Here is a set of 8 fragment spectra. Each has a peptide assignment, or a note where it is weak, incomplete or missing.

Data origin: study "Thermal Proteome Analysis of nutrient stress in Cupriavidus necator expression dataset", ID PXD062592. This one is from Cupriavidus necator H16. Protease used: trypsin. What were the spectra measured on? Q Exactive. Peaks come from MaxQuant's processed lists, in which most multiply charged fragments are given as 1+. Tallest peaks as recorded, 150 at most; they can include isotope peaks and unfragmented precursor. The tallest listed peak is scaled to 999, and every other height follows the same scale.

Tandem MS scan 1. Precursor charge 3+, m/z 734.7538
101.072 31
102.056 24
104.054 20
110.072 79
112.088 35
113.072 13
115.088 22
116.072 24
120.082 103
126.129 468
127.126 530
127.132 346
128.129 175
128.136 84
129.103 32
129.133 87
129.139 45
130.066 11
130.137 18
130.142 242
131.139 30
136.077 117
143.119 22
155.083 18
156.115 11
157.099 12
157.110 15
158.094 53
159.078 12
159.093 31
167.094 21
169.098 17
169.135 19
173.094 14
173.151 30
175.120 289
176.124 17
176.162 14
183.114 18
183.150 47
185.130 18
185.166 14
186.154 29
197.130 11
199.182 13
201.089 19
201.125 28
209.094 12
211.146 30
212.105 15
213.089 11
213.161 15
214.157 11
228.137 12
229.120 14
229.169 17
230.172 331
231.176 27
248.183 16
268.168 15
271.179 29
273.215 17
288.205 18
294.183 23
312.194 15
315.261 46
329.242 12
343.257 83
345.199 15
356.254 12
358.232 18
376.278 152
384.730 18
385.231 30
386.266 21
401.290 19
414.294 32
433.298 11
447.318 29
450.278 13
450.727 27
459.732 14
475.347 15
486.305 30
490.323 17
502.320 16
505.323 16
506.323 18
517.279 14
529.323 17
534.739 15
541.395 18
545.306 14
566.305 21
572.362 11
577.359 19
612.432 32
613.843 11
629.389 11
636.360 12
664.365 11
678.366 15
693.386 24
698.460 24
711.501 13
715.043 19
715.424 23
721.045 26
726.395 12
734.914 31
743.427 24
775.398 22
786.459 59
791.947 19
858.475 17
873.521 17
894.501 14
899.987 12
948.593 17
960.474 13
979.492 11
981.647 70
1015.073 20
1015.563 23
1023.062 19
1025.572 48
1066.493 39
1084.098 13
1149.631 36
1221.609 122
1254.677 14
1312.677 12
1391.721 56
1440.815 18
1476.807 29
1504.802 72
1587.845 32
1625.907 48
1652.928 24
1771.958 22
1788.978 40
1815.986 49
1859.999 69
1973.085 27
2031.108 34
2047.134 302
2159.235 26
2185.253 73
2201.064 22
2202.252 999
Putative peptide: [TMT6plex]-LATGGNLNNDIGLPLTVLR, carrying a sodium ion in place of a proton (+21.982 Da) at an undetermined site [fairly high, 90%]
Measured neutral mass: 2201.240 Da
Annotated peaks: y1 at 175.120, y2 at 288.205, y6 at 698.460, y9 at 981.647, y17 at 1788.978, y18 at 1859.999, b1 at 343.257, b2 at 414.294, b4 at 572.362, b5 at 629.389, b6 at 743.427, b10 at 1221.609, b12 at 1391.721, b13 at 1504.802, b16 at 1815.986, y1-H2O at 157.110, y1-NH3 at 158.094, y2-NH3 at 271.179, y17-NH3 at 1771.958, b6-NH3 at 726.395, a1 at 315.261, a13 at 1476.807, parent at 2202.252, int(GLP) at 268.168, int(PLT-H2O) at 294.183, int(PLT) at 312.194, immonium R-NH3 at 112.088, whole tag at 230.172, reporter at 126.129, reporter at 127.126, reporter at 127.132, reporter at 128.129, reporter at 128.136, reporter at 129.133, reporter at 129.139, reporter at 130.137, reporter at 130.142, reporter at 131.139, y1 isotope at 176.124, whole tag isotope at 231.176

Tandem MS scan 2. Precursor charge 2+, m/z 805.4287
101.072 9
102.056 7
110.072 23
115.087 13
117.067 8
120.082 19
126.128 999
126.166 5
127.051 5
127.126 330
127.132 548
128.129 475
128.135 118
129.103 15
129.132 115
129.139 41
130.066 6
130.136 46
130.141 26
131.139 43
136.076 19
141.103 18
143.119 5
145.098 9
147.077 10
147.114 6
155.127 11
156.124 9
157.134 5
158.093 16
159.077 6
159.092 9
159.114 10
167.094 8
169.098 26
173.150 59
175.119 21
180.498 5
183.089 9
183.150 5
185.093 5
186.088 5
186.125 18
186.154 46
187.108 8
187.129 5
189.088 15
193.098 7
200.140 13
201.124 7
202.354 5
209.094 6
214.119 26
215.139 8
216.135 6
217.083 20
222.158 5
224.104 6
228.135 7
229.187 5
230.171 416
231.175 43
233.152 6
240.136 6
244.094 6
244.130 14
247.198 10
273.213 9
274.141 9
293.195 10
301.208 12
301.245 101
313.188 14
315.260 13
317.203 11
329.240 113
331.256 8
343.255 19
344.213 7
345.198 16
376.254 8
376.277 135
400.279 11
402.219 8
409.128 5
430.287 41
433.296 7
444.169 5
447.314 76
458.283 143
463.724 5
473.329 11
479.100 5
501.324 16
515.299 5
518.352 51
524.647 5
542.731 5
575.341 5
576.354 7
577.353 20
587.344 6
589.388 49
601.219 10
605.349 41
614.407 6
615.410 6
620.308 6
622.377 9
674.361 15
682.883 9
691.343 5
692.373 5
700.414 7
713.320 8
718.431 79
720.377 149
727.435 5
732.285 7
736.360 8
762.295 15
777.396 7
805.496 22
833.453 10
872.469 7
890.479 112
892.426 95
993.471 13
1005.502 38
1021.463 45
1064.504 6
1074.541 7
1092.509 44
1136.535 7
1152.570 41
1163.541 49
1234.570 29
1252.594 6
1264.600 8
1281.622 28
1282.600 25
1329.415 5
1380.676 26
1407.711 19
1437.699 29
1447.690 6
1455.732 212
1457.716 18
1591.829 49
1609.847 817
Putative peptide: [TMT6plex]-VEFDGDEAAAK[TMT6plex] [high, 99%]
Modifications: a TMT 6/10/11-plex tag on the N-terminus and a TMT 6/10/11-plex tag on K11
Measured neutral mass: 1608.843 Da
Annotated peaks: y1 at 376.277, y2 at 447.314, y3 at 518.352, y4 at 589.388, y5 at 718.431, y6 at 833.453, y7 at 890.479, y8 at 1005.502, y9 at 1152.570, y10 at 1281.622, b1 at 329.240, b2 at 458.283, b3 at 605.349, b4 at 720.377, b5 at 777.396, b6 at 892.426, b7 at 1021.463, b8 at 1092.509, b9 at 1163.541, b10 at 1234.570, y3-NH3 at 501.324, y5-H2O at 700.414, y7-H2O at 872.469, y10-NH3 at 1264.600, b3-H2O at 587.344, a1 at 301.245, a2 at 430.287, a3 at 577.353, a7 at 993.471, a8 at 1064.504, parent at 1609.847, int(AAA) at 214.119, immonium E at 102.056, immonium F at 120.082, whole tag at 230.171, reporter at 126.128, reporter at 127.126, reporter at 127.132, reporter at 128.129, reporter at 128.135, reporter at 129.132, reporter at 129.139, reporter at 130.136, reporter at 130.141, reporter at 131.139, whole tag isotope at 231.175

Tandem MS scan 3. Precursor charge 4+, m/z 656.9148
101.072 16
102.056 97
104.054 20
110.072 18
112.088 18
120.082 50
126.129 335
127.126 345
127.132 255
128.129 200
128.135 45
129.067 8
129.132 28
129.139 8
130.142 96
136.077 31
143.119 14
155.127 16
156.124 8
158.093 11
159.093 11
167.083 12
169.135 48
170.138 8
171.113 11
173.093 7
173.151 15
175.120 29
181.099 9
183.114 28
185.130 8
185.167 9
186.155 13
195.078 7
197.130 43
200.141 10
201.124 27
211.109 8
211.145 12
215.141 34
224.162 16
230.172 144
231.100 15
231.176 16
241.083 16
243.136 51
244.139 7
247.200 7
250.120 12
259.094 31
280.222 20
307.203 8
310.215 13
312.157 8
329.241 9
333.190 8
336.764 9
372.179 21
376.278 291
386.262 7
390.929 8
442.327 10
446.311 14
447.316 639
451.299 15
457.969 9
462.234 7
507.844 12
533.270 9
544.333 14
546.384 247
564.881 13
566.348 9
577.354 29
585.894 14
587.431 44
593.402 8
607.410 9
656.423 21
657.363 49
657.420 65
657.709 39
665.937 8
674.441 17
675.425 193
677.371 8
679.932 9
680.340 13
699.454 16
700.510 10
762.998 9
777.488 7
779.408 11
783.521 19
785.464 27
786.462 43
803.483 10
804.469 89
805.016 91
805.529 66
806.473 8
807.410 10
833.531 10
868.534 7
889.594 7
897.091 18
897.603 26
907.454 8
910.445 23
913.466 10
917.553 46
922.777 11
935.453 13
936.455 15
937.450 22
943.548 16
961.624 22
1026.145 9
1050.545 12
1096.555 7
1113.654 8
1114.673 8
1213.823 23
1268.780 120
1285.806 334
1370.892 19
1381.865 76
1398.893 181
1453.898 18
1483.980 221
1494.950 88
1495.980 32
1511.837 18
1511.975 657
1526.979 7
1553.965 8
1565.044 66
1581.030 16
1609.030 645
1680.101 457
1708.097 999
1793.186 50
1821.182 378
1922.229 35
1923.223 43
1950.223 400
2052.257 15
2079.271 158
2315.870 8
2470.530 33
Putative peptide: [TMT6plex]-K[TMT6plex]ISNIRDLLPVLEQ[Deamidated]VAK[TMT6plex] [high, 99%]
Modifications: a TMT 6/10/11-plex tag on the N-terminus, a TMT 6/10/11-plex tag on K1, deamidation on Q14 and a TMT 6/10/11-plex tag on K17
Measured neutral mass: 2623.630 Da
Annotated peaks: y1 at 376.278, y2 at 447.316, y2(2+) at 224.162, y3 at 546.384, y4 at 675.425, y5 at 804.469, y6 at 917.553, b1 at 587.431, b2 at 700.510, b4(2+) at 451.299, b5(2+) at 507.844, b6(2+) at 585.894, b6(3+) at 390.929, b7 at 1285.806, b8 at 1398.893, b9 at 1511.975, b10 at 1609.030, b10(2+) at 805.016, b11 at 1708.097, b12 at 1821.182, b13 at 1950.223, b14 at 2079.271, y4-H2O at 657.420, y5-H2O at 786.462, b7-NH3 at 1268.780, b8-NH3 at 1381.865, b9-NH3 at 1494.950, a8 at 1370.892, a9 at 1483.980, a10 at 1581.030, a11 at 1680.101, a12 at 1793.186, a13 at 1922.229, int(VA-CO) at 143.119, int(PV-CO) at 169.135, int(VA) at 171.113, int(IS-H2O) at 183.114, int(PV) at 197.130, int(IS) at 201.124, int(LP) at 211.145, int(LE-CO) at 215.141, int(EQ[Deamidated]-CO) at 231.100, int(EQ[Deamidated]-H2O) at 241.083, int(LE) at 243.136, int(EQ[Deamidated]) at 259.094, int(LPV) at 310.215, int(LEQ[Deamidated]) at 372.179, immonium E at 102.056, immonium R-NH3 at 112.088, whole tag at 230.172, reporter at 126.129, reporter at 127.126, reporter at 127.132, reporter at 128.129, reporter at 128.135, reporter at 129.132, reporter at 129.139, reporter at 130.142, int(PV-CO) isotope at 170.138, whole tag isotope at 231.176, int(LE) isotope at 244.139, a13 isotope at 1923.223

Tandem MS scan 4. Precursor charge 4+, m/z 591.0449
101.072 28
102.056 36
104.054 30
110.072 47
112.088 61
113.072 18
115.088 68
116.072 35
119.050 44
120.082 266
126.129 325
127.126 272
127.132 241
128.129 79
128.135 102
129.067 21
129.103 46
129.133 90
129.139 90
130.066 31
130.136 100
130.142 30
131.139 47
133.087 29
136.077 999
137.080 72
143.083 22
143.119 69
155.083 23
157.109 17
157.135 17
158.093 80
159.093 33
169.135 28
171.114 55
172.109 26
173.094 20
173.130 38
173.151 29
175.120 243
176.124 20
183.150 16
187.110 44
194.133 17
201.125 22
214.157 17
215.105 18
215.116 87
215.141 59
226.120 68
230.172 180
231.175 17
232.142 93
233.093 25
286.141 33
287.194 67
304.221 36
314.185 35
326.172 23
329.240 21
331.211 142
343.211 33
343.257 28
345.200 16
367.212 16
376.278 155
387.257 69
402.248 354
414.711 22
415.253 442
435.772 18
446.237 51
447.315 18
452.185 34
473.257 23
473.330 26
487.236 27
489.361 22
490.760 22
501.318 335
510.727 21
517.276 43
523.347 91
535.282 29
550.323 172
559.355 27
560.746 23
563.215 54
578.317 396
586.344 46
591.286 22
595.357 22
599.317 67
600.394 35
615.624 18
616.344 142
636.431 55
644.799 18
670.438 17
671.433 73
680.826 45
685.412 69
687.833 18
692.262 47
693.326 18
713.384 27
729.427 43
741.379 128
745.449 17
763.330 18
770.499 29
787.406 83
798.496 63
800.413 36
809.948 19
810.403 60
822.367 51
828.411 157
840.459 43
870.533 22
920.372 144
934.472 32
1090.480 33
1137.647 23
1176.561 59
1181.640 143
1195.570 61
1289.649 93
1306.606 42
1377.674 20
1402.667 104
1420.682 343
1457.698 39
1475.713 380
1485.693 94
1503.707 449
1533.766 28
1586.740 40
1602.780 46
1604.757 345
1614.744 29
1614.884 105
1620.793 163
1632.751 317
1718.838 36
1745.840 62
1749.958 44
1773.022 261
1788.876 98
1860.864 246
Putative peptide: [TMT6plex]-GQYYSLPQLGEELDVAVGR, carrying a calcium ion in place of two protons (+37.947 Da) at an undetermined site [fairly high, 90%]
Measured neutral mass: 2360.150 Da
Annotated peaks: y1 at 175.120, y2 at 232.142, y3 at 331.211, y4 at 402.248, y5 at 501.318, y6 at 616.344, y7 at 729.427, y11 at 1195.570, y13 at 1420.682, y14 at 1533.766, y15 at 1620.793, b1 at 287.194, b2 at 415.253, b3 at 578.317, b4 at 741.379, b5 at 828.411, b11 at 1503.707, b12 at 1632.751, b13 at 1745.840, b14 at 1860.864, y1-H2O at 157.109, y1-NH3 at 158.093, y2-NH3 at 215.116, y3-NH3 at 314.185, y6-NH3 at 599.317, y8-H2O at 840.459, y12-NH3 at 1306.606, y13-H2O at 1402.667, y15-H2O at 1602.780, b5-H2O at 810.403, b11-H2O at 1485.693, b12-H2O at 1614.744, a2 at 387.257, a3 at 550.323, a4 at 713.384, a11 at 1475.713, a12 at 1604.757, int(LG-CO) at 143.119, int(LG) at 171.114, int(SL-CO) at 173.130, int(DV-CO) at 187.110, int(SL) at 201.125, int(DV) at 215.105, int(PQ) at 226.120, int(DVA) at 286.141, int(PQLGE[Cation:Ca]) at 563.215, int(PQLGE[Cation:Ca]E) at 692.262, immonium Q at 101.072, immonium E at 102.056, immonium R-NH3 at 112.088, immonium Y at 136.077, whole tag at 230.172, reporter at 126.129, reporter at 127.126, reporter at 127.132, reporter at 128.129, reporter at 128.135, reporter at 129.133, reporter at 129.139, reporter at 130.136, reporter at 130.142, reporter at 131.139, immonium Y isotope at 137.080, y1 isotope at 176.124, whole tag isotope at 231.175

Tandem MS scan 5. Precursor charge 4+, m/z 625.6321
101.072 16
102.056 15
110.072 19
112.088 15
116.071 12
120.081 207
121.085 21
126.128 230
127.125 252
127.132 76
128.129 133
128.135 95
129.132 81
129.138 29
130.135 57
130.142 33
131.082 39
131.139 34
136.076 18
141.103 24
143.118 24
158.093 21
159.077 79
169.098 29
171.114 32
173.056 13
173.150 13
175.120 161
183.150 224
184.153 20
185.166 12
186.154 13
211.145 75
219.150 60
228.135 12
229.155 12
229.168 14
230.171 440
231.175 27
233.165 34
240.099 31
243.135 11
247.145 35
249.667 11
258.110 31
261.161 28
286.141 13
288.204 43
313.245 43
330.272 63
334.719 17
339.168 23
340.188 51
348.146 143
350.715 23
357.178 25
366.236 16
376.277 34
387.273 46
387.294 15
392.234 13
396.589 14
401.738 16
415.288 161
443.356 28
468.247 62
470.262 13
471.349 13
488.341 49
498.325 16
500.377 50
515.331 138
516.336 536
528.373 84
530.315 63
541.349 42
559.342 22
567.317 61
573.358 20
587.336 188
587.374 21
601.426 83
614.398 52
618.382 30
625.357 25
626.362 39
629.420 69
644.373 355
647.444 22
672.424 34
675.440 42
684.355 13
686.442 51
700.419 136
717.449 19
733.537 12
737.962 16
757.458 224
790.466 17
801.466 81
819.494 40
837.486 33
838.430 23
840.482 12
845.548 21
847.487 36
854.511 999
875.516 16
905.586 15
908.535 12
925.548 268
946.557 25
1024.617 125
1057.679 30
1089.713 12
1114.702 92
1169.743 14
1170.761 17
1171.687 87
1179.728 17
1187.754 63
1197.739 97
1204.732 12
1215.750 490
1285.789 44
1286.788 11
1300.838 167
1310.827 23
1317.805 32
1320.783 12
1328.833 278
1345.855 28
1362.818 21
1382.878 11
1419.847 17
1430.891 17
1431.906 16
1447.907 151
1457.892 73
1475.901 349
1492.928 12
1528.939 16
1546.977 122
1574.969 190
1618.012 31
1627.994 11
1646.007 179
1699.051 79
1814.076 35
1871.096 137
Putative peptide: TGK[TMT6plex]IGDGK[TMT6plex]IFVAPIEQVIR [high, 99%]
Modifications: a TMT 6/10/11-plex tag on K3 and a TMT 6/10/11-plex tag on K8
Measured neutral mass: 2498.499 Da
Annotated peaks: y1 at 175.120, y2 at 288.204, y3 at 387.273, y4 at 515.331, y5 at 644.373, y6 at 757.458, y7 at 854.511, y8 at 925.548, y9 at 1024.617, y10 at 1171.687, y13 at 1699.051, y14 at 1814.076, y15 at 1871.096, b2 at 159.077, b3 at 516.336, b4 at 629.420, b5 at 686.442, b6 at 801.466, b8 at 1215.750, b9 at 1328.833, b10 at 1475.901, b11 at 1574.969, b12 at 1646.007, y1-NH3 at 158.093, y7-NH3 at 837.486, b3-H2O at 498.325, b3-H2O(2+) at 249.667, b5-H2O(2+) at 334.719, b6-H2O(2+) at 392.234, b7-H2O at 840.482, b8-H2O at 1197.739, b9-H2O at 1310.827, b10-H2O at 1457.892, b12-H2O at 1627.994, a3 at 488.341, a4 at 601.426, a8 at 1187.754, a9 at 1300.838, a10 at 1447.907, a11 at 1546.977, a12 at 1618.012, int(AP-CO) at 141.103, int(IG-CO) at 143.118, int(AP) at 169.098, int(IG) at 171.114, int(GD) at 173.056, int(PI-CO) at 183.150, int(PI) at 211.145, int(FV-CO) at 219.150, int(QV) at 228.135, int(IF-CO) at 233.165, int(EQ-H2O) at 240.099, int(IE) at 243.135, int(FV) at 247.145, int(EQ) at 258.110, int(IF) at 261.161, int(IGD) at 286.141, int(EQV-H2O) at 339.168, int(PIE) at 340.188, int(EQV) at 357.178, int(GK[TMT6plex]-CO) at 387.294, int(GK[TMT6plex]) at 415.288, int(K[TMT6plex]I-CO) at 443.356, int(PIEQ) at 468.247, int(IEQV) at 470.262, int(K[TMT6plex]I) at 471.349, int(GK[TMT6plex]I) at 528.373, int(DGK[TMT6plex]) at 530.315, int(PIEQV) at 567.317, int(GDGK[TMT6plex]) at 587.336, int(GK[TMT6plex]IF) at 675.440, immonium Q at 101.072, immonium E at 102.056, immonium R-NH3 at 112.088, immonium F at 120.081, whole tag at 230.171, reporter at 126.128, reporter at 127.125, reporter at 127.132, reporter at 128.129, reporter at 128.135, reporter at 129.132, reporter at 129.138, reporter at 130.135, reporter at 130.142, reporter at 131.139, immonium F isotope at 121.085, int(PI-CO) isotope at 184.153, whole tag isotope at 231.175

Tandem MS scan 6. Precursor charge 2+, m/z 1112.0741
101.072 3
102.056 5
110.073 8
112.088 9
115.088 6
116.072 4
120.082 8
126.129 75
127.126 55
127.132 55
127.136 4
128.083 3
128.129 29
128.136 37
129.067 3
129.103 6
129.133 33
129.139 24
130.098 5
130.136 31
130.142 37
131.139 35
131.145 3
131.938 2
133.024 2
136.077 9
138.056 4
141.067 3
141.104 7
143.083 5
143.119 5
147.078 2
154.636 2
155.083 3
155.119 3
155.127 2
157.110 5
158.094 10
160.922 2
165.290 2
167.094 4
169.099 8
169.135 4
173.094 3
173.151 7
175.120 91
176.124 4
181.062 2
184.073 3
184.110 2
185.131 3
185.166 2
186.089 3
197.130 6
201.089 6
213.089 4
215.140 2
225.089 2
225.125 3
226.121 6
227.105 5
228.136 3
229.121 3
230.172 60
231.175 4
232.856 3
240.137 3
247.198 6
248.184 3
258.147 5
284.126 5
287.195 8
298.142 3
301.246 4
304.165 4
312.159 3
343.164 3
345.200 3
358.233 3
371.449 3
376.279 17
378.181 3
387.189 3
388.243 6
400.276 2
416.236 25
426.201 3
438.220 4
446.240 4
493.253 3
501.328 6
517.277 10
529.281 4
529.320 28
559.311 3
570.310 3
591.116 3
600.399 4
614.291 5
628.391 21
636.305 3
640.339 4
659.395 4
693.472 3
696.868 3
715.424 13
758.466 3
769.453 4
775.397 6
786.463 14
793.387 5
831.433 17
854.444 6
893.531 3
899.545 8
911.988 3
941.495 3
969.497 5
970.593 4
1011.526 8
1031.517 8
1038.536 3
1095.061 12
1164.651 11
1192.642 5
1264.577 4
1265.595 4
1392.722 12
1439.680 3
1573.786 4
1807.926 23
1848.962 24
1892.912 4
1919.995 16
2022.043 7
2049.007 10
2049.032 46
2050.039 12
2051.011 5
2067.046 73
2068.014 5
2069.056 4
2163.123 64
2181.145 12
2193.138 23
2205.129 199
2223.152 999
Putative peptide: [TMT6plex]-GELVSAIAAEAELSNAAAER with a sodium ion in place of a proton (+21.982 Da); the site is not settled [low, 40%]
Measured neutral mass: 2222.134 Da
Annotated peaks: y1 at 175.120, y2 at 304.165, y4 at 446.240, y5 at 517.277, y8 at 831.433, y10 at 1031.517, y18 at 1807.926, b1 at 287.195, b2 at 416.236, b3 at 529.320, b4 at 628.391, b5 at 715.424, b6 at 786.463, b7 at 899.545, b8 at 970.593, b10 at 1192.642, b12 at 1392.722, b17 at 1848.962, b18 at 1919.995, b19 at 2049.032, y1-H2O at 157.110, y1-NH3 at 158.094, y6-NH3 at 614.291, a2 at 388.243, a3 at 501.328, a4 at 600.399, a6 at 758.466, a10 at 1164.651, parent at 2223.152, immonium E at 102.056, immonium R-NH3 at 112.088, whole tag at 230.172, reporter at 126.129, reporter at 127.126, reporter at 127.132, reporter at 127.136, reporter at 128.129, reporter at 128.136, reporter at 129.133, reporter at 129.139, reporter at 130.136, reporter at 130.142, reporter at 131.139, reporter at 131.145, y1 isotope at 176.124, whole tag isotope at 231.175, b19 isotope at 2050.039

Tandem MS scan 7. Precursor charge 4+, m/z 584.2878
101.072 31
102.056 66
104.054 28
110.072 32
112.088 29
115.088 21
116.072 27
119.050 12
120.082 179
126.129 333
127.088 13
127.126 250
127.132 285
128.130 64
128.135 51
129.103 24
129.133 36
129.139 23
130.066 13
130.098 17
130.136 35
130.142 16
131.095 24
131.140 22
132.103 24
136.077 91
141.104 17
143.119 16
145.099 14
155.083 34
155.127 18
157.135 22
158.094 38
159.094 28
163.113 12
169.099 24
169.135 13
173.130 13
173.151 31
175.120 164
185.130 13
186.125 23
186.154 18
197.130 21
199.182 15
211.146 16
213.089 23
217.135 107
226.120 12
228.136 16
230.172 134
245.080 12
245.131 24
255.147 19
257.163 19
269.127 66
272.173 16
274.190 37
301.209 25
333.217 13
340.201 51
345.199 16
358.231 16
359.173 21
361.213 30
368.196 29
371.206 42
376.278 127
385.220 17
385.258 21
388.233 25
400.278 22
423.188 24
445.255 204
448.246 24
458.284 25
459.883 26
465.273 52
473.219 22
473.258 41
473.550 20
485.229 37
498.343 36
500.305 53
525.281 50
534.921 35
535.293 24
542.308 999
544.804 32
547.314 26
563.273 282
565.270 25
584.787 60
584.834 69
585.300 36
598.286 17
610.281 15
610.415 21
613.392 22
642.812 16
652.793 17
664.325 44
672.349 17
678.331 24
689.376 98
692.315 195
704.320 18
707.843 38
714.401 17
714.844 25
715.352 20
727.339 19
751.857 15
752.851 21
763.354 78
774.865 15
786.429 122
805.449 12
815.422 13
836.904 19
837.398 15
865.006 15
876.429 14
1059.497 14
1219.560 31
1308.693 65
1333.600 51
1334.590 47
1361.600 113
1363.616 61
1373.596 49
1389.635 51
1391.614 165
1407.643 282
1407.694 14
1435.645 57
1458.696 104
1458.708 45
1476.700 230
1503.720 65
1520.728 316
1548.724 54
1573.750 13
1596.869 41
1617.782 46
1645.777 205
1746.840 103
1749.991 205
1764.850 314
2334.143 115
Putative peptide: unassigned
Measured neutral mass: 2333.122 Da

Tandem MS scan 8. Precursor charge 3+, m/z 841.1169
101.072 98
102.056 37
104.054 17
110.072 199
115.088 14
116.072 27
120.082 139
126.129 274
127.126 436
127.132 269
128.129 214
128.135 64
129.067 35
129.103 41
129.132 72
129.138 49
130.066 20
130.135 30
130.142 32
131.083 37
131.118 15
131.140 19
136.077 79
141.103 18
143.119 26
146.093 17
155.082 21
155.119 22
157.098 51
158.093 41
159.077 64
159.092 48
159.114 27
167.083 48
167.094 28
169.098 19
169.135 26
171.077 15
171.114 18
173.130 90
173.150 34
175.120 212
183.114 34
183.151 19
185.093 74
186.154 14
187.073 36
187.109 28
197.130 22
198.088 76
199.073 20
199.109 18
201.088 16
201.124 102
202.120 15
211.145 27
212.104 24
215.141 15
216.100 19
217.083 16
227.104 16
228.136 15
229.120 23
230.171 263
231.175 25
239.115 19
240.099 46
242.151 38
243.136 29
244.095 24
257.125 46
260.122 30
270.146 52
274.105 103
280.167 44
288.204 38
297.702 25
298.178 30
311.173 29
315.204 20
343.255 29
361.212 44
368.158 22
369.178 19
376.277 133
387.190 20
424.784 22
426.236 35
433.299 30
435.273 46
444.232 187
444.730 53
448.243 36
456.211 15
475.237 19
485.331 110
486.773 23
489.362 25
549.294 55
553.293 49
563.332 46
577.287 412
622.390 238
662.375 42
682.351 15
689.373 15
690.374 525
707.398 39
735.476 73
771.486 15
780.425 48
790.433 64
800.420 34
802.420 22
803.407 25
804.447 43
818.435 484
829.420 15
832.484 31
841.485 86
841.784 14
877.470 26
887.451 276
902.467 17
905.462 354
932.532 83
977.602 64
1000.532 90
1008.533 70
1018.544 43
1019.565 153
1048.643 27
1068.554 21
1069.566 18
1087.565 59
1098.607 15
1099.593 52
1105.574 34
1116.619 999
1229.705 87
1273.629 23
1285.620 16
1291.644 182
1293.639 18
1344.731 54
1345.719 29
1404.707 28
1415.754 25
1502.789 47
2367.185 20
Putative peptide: [TMT6plex]-MSELQSLSADLPSLQQQFLR with an M+1 precursor [high, 99%]
Modifications: a TMT 6/10/11-plex tag on the N-terminus
Measured neutral mass: 2520.329 Da (M+1 peak)
Annotated peaks: y1 at 175.120, y2 at 288.204, y3 at 435.273, y4 at 563.332, y7 at 932.532, y8 at 1019.565, y9 at 1116.619, y10 at 1229.705, y11 at 1344.731, y12 at 1415.754, y13 at 1502.789, b1 at 361.212, b2 at 448.243, b3 at 577.287, b4 at 690.374, b5 at 818.435, b6 at 905.462, b7 at 1018.544, b8 at 1105.574, b10 at 1291.644, y1-NH3 at 158.093, y6-NH3 at 802.420, y9-H2O at 1098.607, y9-NH3 at 1099.593, b5-H2O at 800.420, b6-H2O at 887.451, b7-H2O at 1000.532, b8-H2O at 1087.565, b10-H2O at 1273.629, a3 at 549.294, a4 at 662.375, a5 at 790.433, a6 at 877.470, int(SA-CO) at 131.083, int(PS-CO) at 157.098, int(SA) at 159.077, int(PS-H2O) at 167.083, int(SL-CO) at 173.130, int(SL-H2O) at 183.114, int(LP-CO) at 183.151, int(PS) at 185.093, int(AD) at 187.073, int(QS-H2O) at 198.088, int(SE-H2O) at 199.073, int(SL) at 201.124, int(LP) at 211.145, int(EL-CO) at 215.141, int(QS) at 216.100, int(SE) at 217.083, int(DL) at 229.120, int(LQ) at 242.151, int(EL) at 243.136, int(QQ) at 257.125, int(SAD) at 274.105, int(LPS-H2O) at 280.167, int(LPS) at 298.178, int(LSAD) at 387.190, int(PSLQ) at 426.236, int(PSLQQQ) at 682.351, immonium Q at 101.072, immonium E at 102.056, immonium M at 104.054, immonium F at 120.082, whole tag at 230.171, reporter at 126.129, reporter at 127.126, reporter at 127.132, reporter at 128.129, reporter at 128.135, reporter at 129.132, reporter at 129.138, reporter at 130.135, reporter at 130.142, reporter at 131.140, whole tag isotope at 231.175